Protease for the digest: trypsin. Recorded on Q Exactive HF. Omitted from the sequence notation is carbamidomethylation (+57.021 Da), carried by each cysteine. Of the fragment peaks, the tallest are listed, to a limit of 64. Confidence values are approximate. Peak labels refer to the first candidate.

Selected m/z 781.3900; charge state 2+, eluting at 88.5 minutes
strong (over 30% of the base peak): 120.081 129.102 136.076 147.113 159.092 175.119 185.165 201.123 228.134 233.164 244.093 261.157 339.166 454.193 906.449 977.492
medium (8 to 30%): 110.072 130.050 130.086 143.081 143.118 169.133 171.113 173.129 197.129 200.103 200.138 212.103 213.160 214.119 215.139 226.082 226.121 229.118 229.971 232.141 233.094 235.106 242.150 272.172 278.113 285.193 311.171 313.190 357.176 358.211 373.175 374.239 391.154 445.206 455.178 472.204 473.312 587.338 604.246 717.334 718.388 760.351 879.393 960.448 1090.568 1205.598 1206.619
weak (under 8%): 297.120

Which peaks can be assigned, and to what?
244.093 = b2, 977.492 = y9, 129.102 = y1-18, 906.449 = y8, 261.157 = y2, 147.113 = y1, 454.193 = b4-18, 339.166 = b3-18, 374.239 = y3, 226.082 = b2-18, 130.086 = y1-17, 357.176 = b3, 1205.598 = y11, 472.204 = b4, 473.312 = y4, 1090.568 = y10, 242.150 = IAG internal, 960.448 = y9-17, 455.178 = b4-17, 718.388 = y6

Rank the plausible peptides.
ENLDIAGMMNVLNK
P(correct): 99%